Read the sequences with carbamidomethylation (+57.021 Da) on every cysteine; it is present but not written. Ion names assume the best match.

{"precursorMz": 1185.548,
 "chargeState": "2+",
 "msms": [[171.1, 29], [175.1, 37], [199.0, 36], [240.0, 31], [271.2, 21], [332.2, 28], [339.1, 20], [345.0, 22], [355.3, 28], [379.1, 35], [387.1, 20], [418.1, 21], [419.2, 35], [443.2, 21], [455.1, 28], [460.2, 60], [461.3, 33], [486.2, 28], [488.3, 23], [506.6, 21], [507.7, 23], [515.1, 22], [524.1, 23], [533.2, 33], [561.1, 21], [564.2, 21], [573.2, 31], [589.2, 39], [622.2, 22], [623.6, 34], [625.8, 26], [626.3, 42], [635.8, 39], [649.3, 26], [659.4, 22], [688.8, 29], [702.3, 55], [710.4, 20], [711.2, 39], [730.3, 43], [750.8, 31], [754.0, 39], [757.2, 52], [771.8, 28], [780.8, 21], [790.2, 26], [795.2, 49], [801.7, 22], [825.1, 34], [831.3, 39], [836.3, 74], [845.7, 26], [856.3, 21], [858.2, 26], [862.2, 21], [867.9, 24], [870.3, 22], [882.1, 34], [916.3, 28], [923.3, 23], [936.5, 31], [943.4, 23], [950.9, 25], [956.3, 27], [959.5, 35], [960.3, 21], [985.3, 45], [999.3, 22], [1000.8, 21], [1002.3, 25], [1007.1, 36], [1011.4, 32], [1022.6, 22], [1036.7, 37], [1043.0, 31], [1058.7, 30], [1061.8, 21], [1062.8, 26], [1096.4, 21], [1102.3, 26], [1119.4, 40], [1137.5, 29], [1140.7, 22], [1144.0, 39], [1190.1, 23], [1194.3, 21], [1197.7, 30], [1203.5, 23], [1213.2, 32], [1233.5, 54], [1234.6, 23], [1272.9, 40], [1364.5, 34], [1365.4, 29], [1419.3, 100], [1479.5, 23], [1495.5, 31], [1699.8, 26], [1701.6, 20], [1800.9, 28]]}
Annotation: y1 175.1; y4 460.2; y5 589.2; y6 702.3; y7 831.3; y8 959.5; y9 1119.4; y10 1233.5; y11 1364.5; y12 1495.5; y14 1699.8; y16(2+) 936.5; b2 199.0; b12 1137.5; y4-NH3 443.2; a2 171.1; y8 iso1 960.3; y10 iso1 1234.6; y11 iso1 1365.4
Likeliest peptide: VVAATGDGGFMMNCQELETALR, 99%
Elemental formula: C98H160N28O34S3 | Intensity explained: 22% | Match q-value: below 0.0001 | Species: Trichodesmium erythraeum | Stretches of unproven order: A3-G6, D7-G8, G9-F10, T19-L21

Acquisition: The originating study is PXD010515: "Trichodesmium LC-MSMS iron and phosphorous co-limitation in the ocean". Origin (species): Trichodesmium erythraeum IMS101. The sample: strain: IMS101. The digest was prepared with trypsin. MS/MS acquired on Orbitrap Fusion. Fragments were measured at unit resolution, so match them within 0.5 m/z.